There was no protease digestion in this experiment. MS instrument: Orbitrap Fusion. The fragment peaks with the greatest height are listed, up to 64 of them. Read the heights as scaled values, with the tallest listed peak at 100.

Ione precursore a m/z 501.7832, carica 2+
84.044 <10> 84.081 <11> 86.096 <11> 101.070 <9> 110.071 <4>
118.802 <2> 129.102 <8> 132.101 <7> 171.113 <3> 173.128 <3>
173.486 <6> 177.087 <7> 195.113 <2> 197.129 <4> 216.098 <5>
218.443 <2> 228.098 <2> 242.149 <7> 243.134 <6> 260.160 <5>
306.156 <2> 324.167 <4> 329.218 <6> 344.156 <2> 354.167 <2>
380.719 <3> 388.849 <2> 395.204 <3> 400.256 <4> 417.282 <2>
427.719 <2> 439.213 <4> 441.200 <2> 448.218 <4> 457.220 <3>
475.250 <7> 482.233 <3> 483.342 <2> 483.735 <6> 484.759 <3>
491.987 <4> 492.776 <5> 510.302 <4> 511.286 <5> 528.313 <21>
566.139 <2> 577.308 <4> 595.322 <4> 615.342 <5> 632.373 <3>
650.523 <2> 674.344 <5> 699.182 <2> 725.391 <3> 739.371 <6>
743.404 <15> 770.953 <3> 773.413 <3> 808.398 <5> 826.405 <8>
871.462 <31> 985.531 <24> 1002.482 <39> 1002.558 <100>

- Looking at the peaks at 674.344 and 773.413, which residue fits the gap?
  The peaks are 99.069 apart, matching valine (V) with residue mass 99.068.

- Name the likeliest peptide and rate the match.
  KTVAQSQQL
Confidence: very high, 99%
Competing matches: none found

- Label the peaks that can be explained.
  y1+ 132.101 | y2+ 260.160 | y4+ 475.250 | y6+ 674.344 | y7+ 773.413 | b3+ 329.218 | b4+ 400.256 | b5+ 528.313 | b6+ 615.342 | b7+ 743.404 | b8+ 871.462 | y2-H2O+ 242.149 | y2-NH3+ 243.134 | b5-H2O+ 510.302 | b5-NH3+ 511.286 | b7-H2O+ 725.391 | b8-NH3++ 427.719 | parent-H2O++ 492.776 | parent+ 1002.558 | int. QSQ 344.156 | Imm-Q-NH3 84.044 | Imm-K-NH3 84.081 | Imm-L/I 86.096 | Imm-Q 101.070

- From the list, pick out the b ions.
  b3, b4, b5, b6, b7 and b8.

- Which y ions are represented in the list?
  y1, y2, y4, y6 and y7.

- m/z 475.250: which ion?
  m/z 475.250 represents y4+, namely the last 4 residues (SQQL), charge 1+.

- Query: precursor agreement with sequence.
  m/z (calc) = 501.7826; error = +1.3 ppm.